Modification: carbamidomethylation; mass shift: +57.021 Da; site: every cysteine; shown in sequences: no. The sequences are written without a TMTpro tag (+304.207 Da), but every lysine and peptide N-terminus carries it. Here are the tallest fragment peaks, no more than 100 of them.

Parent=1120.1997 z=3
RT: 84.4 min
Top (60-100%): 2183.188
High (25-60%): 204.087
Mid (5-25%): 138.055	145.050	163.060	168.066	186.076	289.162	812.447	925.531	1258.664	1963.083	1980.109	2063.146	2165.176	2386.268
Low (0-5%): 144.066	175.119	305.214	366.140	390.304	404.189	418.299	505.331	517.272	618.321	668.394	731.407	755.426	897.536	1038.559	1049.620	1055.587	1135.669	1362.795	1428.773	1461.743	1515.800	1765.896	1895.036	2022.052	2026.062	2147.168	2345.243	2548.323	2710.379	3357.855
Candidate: LSYSGIPLN[Glycan:HexNAc2Hex6]LTLDNR
Confidence: 0.90
Could also be: none
Modified residues: an N-glycan of composition HexNAc2Hex6 on N9 | Elemental formula: C134[13C]7H233N23[15N]2O67 | Bond coverage: 13 of 14 | Measured neutral mass: 3357.577 Da
Peak identities:
oxonium HexNAc fragment: 138.055
oxonium HexNAc fragment: 144.066
oxonium HexNAc-2H2O: 168.066
y1: 175.119
oxonium HexNAc-H2O: 186.076
oxonium HexNAc: 204.087
y2: 289.162
cleaved tag: 305.214
oxonium HexHexNAc: 366.140
a1: 390.304
y3: 404.189
b1: 418.299
b2: 505.331
y4: 517.272
y5: 618.321
b3: 668.394
y6: 731.407
b4: 755.426
b5: 812.447
a6: 897.536
b6: 925.531
y9-NH3: 1038.559
y9: 1055.587
b8: 1135.669
b10: 1362.795
Y0: 1980.109
Y1: 2183.188
Y2: 2386.268
Y3: 2548.323
Y4: 2710.379

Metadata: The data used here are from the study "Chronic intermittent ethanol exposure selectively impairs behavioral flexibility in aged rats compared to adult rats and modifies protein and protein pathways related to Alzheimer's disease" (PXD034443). Biological source: Rattus norvegicus. The sample: material: hippocampus; time: aged (70 weeks old at start); tmt mix: ethanol gavage and water gavage rats; fraction: 9. Proteolysis: trypsin. The experiment used Q Exactive HF as its mass spectrometer.